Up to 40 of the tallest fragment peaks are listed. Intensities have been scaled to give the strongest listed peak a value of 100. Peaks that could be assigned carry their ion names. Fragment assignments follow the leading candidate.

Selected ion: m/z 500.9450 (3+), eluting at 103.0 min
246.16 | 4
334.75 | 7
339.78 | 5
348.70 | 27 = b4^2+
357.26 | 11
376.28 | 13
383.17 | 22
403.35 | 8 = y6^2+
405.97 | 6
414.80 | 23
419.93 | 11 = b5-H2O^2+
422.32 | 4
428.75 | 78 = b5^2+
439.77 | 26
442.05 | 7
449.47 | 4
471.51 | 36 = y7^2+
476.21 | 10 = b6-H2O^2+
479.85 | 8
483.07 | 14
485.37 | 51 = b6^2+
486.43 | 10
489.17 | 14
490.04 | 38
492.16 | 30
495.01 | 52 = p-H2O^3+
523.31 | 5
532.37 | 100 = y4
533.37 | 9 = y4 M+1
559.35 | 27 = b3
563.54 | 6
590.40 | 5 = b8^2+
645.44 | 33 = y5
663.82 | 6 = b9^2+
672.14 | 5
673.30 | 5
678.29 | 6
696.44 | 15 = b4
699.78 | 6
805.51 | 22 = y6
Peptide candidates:
- (tmt)-LTDHC(cam)LPLFR, probability 99%
Elemental formula: C65[13C]4H110N17[15N]O17S | Mass error: +0.7 ppm | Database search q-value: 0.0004 | Taxon: Homo sapiens | Observed mass: 1499.813 Da

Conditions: The sample was obtained from Homo sapiens. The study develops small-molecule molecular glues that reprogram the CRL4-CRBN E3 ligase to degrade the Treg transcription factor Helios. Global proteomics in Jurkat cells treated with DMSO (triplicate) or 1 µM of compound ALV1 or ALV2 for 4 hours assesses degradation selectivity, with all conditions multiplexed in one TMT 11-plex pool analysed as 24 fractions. Conditions of this sample: run type: fraction series; strain: Jurkat; material: cells; health: T-cell acute lymphoblastic leukemia cell line; time: 4 hours; tmt channels: vehicle (DMSO) x3, ALV1 1 µM, ALV2 1 µM; fraction: 10. The peptides come from proteins digested with trypsin. MS/MS on Orbitrap Fusion Lumos, fragmentation by CID. Expect fragment mass errors of up to 0.5 m/z.